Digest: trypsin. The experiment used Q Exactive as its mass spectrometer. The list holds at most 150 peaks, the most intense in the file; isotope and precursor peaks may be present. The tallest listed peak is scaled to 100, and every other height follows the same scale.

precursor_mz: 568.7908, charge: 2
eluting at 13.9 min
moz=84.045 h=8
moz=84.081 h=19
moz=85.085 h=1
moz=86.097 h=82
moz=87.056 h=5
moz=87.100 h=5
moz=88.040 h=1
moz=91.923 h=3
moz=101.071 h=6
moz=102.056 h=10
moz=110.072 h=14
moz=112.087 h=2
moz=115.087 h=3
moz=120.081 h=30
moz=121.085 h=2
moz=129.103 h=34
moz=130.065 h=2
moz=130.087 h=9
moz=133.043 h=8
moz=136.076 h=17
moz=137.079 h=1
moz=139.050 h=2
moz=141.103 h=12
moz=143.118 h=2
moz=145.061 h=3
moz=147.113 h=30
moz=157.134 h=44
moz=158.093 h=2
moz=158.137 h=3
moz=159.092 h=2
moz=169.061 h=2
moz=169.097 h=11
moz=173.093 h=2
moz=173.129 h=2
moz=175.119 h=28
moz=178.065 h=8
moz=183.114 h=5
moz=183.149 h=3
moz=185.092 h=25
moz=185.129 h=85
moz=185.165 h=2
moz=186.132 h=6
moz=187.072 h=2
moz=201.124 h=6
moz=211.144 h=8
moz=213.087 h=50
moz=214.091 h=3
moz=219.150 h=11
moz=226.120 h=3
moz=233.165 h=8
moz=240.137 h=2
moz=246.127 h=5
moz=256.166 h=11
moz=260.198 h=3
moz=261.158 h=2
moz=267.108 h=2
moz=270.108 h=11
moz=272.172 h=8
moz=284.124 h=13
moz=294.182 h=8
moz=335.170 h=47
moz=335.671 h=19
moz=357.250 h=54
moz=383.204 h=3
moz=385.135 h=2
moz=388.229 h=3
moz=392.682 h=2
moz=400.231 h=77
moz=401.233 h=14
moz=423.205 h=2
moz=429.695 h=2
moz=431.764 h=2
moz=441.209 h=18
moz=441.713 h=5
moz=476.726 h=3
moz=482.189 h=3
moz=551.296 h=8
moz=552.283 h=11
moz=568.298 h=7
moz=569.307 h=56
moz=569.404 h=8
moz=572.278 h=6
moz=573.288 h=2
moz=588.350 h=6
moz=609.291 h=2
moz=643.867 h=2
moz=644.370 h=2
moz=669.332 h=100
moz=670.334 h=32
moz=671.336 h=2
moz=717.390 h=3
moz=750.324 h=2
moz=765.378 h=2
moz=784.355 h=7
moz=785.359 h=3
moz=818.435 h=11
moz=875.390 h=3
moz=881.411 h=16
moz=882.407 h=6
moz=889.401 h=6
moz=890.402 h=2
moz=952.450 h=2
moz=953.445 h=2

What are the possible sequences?
LAAPDPGDPQR
Chance of being right: 99%

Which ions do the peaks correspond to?
84.05,immonium Q-NH3
86.10,immonium L/I
87.10,immonium L/I iso1
88.04,immonium D
101.07,immonium Q
112.09,immonium R-NH3
141.10,int(AP-CO)
157.13,a2
158.09,y1-NH3
158.14,a2 iso1
169.10,int(AP)
175.12,y1
185.09,int(PD-CO)
185.13,b2
186.13,b2 iso1
213.09,int(PD)
214.09,int(PD) iso1
226.12,int(PQ)
240.14,int(AAP)
256.17,b3
270.11,int(DPG)
284.12,int(APD)
335.17,y6^2
335.67,y6^2 iso1
383.20,y3-NH3
385.14,int(DPGD)
392.68,y7^2
400.23,y3
401.23,y3 iso1
441.21,y8^2
441.71,y8^2 iso1
476.73,y9^2
482.19,int(PDPGD)
572.28,y5
669.33,y6
670.33,y6 iso1
671.34,y6 iso2
784.36,y7
785.36,y7 iso1
881.41,y8
882.41,y8 iso1
952.45,y9
953.45,y9 iso1